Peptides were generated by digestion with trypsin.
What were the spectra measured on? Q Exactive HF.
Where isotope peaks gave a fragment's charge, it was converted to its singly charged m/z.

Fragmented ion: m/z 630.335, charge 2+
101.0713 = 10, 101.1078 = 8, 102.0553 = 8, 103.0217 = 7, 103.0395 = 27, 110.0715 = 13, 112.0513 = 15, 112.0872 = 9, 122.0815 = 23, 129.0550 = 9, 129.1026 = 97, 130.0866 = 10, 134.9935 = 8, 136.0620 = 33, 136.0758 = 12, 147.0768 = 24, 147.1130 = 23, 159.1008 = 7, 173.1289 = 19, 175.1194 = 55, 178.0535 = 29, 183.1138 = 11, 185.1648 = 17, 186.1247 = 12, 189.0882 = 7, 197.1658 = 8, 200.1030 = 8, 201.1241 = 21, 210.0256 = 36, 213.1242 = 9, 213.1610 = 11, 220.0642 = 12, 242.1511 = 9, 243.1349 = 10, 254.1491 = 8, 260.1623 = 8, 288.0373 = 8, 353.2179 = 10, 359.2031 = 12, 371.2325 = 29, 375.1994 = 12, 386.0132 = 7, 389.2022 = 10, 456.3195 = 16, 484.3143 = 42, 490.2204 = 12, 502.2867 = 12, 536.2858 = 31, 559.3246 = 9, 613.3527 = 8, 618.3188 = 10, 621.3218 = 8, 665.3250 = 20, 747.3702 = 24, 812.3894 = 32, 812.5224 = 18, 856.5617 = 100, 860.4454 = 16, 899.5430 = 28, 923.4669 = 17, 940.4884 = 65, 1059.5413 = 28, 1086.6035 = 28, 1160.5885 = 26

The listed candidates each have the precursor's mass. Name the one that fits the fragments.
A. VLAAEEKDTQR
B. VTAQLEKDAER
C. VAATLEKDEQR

Answer: B
b and y ion matches: 3 for A, 9 for B and 3 for C.

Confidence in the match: 99%
Peak annotations: 101.0713 [Imm-Q] | 101.1078 [Imm-K] | 102.0553 [Imm-E] | 112.0872 [Imm-R-NH3] | 173.1289 [a2] | 175.1194 [y1] | 183.1138 [b2-H2O] | 201.1241 [b2] | 254.1491 [b3-H2O] | 375.1994 [y3] | 490.2204 [y4] | 618.3188 [y5] | 621.3218 [parent-H2O^2] | 747.3702 [y6] | 860.4454 [y7] | 1059.5413 [y9] | 1160.5885 [y10]